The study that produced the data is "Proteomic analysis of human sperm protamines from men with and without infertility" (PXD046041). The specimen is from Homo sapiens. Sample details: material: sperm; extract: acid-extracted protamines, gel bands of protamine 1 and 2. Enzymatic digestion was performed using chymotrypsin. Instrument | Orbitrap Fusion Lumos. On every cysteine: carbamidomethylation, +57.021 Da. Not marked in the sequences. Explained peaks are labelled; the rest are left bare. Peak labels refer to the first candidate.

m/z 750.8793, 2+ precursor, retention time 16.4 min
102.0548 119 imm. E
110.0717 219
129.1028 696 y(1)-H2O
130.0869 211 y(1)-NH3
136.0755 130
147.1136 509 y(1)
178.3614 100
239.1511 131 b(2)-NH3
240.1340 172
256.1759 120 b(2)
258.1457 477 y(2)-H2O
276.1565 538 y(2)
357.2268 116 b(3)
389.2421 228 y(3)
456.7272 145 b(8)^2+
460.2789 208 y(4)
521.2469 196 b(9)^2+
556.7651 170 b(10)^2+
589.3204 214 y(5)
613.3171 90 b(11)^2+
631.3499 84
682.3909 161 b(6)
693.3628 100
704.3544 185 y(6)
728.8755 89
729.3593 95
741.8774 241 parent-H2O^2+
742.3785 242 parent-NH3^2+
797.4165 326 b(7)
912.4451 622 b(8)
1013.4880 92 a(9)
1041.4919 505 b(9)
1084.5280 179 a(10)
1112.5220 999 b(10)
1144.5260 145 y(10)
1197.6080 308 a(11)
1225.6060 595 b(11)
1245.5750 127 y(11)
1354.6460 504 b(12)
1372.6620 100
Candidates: {"VRTPEVDDEALEK": 0.99}
Monoisotopic mass: 1499.7468 Da
Protein match: Beta-lactoglobulin (LGB, P02754)
Residues: 139-151
Organism: Bos taurus
Residues the ladder does not order: V1-R2, P4-V6